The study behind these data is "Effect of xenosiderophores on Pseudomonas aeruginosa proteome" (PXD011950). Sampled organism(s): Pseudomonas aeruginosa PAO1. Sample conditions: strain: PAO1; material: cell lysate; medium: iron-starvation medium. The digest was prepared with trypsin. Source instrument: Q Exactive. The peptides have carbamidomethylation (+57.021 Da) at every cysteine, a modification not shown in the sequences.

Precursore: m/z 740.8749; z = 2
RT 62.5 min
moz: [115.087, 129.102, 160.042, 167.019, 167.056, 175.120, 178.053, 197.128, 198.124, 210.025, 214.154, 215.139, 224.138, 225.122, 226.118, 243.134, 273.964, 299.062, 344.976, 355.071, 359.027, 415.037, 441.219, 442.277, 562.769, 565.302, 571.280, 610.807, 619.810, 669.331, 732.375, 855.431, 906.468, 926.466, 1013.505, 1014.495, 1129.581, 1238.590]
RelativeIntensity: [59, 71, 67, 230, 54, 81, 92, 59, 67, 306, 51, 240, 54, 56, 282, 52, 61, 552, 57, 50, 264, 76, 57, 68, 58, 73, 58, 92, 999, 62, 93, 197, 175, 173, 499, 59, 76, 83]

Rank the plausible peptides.
ELPQSASVIDHER [99%]

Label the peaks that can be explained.
175.12 is y1, 441.22 is y3, 669.33 is y5, 855.43 is y7, 926.47 is y8, 1013.51 is y9, 571.28 is y10++, 1238.59 is y11, 619.81 is y11++, 243.13 is b2, 562.77 is y10-NH3++, 610.81 is y11-H2O++, 225.12 is b2-H2O, 215.14 is a2, 198.12 is int. PQ-CO, 226.12 is int. PQ

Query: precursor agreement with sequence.
The calculated m/z comes out at 740.8732, for an error of +2.3 ppm.

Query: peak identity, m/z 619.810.
The m/z 619.810 peak is y11++, meaning the last 11 residues (PQSASVIDHER), charge 2+.

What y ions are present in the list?
y1, y3, y5, y7, y8, y9, y10 and y11.

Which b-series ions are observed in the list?
b2.